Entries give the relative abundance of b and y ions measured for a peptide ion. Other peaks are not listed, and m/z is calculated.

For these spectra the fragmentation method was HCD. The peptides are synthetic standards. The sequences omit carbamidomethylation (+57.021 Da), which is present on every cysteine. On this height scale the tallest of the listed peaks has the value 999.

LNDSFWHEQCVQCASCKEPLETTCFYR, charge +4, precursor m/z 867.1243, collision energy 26
961.416 ... 999 <y15^2>
847.377 ... 885 <y6>
1186.556 ... 873 <y9>
1025.445 ... 725 <y16^2>
228.134 ... 722 <b2>
976.419 ... 701 <y7>
645.281 ... 634 <y4>
881.400 ... 565 <y14^2>
1080.121 ... 557 <y25^3>
746.329 ... 497 <y5>
845.882 ... 471 <y13^2>
659.269 ... 377 <b10^2>
343.161 ... 337 <b3>
593.782 ... 318 <y9^2>
1140.467 ... 297 <b18^2>
1118.135 ... 251 <y26^3>
485.251 ... 227 <y3>
852.848 ... 207 <b13^2>
802.366 ... 204 <y12^2>
1041.779 ... 196 <y24^3>
1416.600 ... 190 <b11>
708.804 ... 184 <b11^2>
772.833 ... 174 <b12^2>
1315.599 ... 172 <y10>
1317.532 ... 167 <b10>
175.119 ... 149 <y1>
579.254 ... 144 <b9^2>
1157.501 ... 142 <b9>
963.745 ... 141 <y22^3>
1089.503 ... 129 <y8>
760.647 ... 122 <b18^3>
424.192 ... 116 <y6^2>
338.182 ... 113 <y2>
901.719 ... 111 <y21^3>
373.668 ... 110 <y5^2>
1154.995 ... 106 <y18^2>
1283.545 ... 104 <y20^2>
1012.768 ... 98 <y23^3>
900.400 ... 98 <b7>
1245.535 ... 96 <b20^2>
1029.443 ... 89 <b8>
430.193 ... 82 <b4>
792.998 ... 77 <b19^3>
577.262 ... 76 <b5>
515.225 ... 76 <b8^2>
1544.659 ... 75 <b12>
683.966 ... 73 <y16^3>
722.350 ... 72 <y11^2>
888.367 ... 67 <b14^2>
323.144 ... 55 <y4^2>
641.280 ... 52 <y15^3>
770.332 ... 46 <y18^3>

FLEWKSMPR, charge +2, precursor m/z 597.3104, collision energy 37
490.244 ... 999 <y4>
933.461 ... 935 <y7>
804.419 ... 905 <y6>
618.339 ... 854 <y5>
261.160 ... 573 <b2>
272.172 ... 238 <y2>
403.212 ... 182 <y3>
390.202 ... 168 <b3>
402.713 ... 117 <y6^2>
175.119 ... 101 <y1>
1046.545 ... 101 <y8>
523.776 ... 91 <y8^2>
467.234 ... 68 <y7^2>
309.673 ... 54 <y5^2>
576.282 ... 18 <b4>
791.409 ... 12 <b6>

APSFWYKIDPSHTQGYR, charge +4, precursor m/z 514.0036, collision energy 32
473.230 ... 999 <y8^2>
628.972 ... 512 <y15^3>
624.310 ... 299 <y5>
530.744 ... 237 <y9^2>
587.286 ... 222 <y10^2>
661.323 ... 215 <y16^3>
651.333 ... 214 <y11^2>
381.188 ... 203 <y6^2>
732.865 ... 189 <y12^2>
550.939 ... 182 <y13^3>
599.962 ... 177 <y14^3>
523.262 ... 164 <y4>
945.454 ... 142 <y8>
169.097 ... 124 <b2>
395.204 ... 115 <y3>
825.905 ... 110 <y13^2>
761.369 ... 67 <y6>
424.704 ... 62 <y7^2>
175.119 ... 55 <y1>
1060.481 ... 46 <y9>
848.401 ... 39 <y7>
434.558 ... 38 <y11^3>
488.913 ... 36 <y12^3>
312.659 ... 34 <y5^2>
942.955 ... 30 <y15^2>
1173.565 ... 24 <y10>
899.439 ... 22 <y14^2>
256.129 ... 20 <b3>
589.277 ... 17 <b5>
403.198 ... 15 <b4>
626.965 ... 14 <b16^3>
752.340 ... 13 <b6>
315.823 ... 9 <y8^3>
338.182 ... 8 <y2>
554.777 ... 7 <b9^2>
1301.660 ... 7 <y11>
391.860 ... 5 <y10^3>

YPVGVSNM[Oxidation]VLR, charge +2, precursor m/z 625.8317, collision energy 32
891.472 ... 999 <y8>
544.300 ... 643 <y10^2>
990.540 ... 494 <y9>
261.123 ... 433 <b2>
735.382 ... 404 <y6>
360.192 ... 120 <b3>
834.450 ... 111 <y7>
175.119 ... 91 <y1>
1087.593 ... 80 <y10>
417.213 ... 77 <b4>
648.350 ... 70 <y5>
516.282 ... 53 <b5>
495.774 ... 42 <y9^2>
387.271 ... 18 <y3>
288.203 ... 16 <y2>